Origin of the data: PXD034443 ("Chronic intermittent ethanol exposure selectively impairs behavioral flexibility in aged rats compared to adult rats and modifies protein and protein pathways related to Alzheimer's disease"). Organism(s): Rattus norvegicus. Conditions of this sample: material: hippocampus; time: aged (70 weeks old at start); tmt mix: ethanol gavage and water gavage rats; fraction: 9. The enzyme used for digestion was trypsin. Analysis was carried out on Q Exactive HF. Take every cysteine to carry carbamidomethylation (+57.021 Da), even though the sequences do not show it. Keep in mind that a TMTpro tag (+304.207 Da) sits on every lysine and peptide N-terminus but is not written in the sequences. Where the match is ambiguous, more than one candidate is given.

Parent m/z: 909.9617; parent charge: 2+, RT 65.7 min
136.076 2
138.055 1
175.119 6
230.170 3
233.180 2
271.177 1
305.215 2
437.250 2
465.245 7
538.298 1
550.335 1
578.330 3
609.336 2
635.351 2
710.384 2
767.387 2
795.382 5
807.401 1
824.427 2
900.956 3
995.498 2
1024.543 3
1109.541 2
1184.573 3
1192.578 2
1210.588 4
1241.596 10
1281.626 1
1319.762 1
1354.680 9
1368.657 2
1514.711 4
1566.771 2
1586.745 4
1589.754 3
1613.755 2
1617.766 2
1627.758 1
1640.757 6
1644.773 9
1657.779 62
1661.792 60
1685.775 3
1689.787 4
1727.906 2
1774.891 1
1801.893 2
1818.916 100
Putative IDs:
  CLGCISNTASYLR (99%)
Formula: C70[13C]7H128N20[15N]2O24S2
Matched intensity: 51%
Bond coverage: 10 of 12
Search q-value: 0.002
Neutral mass: 1817.909 Da
Order not fixed by the main ion series: I5-S6, Y11-L12
Interpreted peaks: imm(Y) = 136.076; y1 = 175.119; y2-NH3 = 271.177; cleaved tag = 305.215; a1 = 437.250; b1 = 465.245; y4 = 538.298; a2 = 550.335; b2 = 578.330; y5 = 609.336; b3 = 635.351; y6 = 710.384; a4 = 767.387; b4 = 795.382; y7-NH3 = 807.401; y7 = 824.427; precursor-H2O++ = 900.956; b6 = 995.498; y9 = 1024.543; b7 = 1109.541; y10 = 1184.573; b8-H2O = 1192.578; b8 = 1210.588; y11 = 1241.596; b9 = 1281.626; y12 = 1354.680; b10 = 1368.657; precursor = 1818.916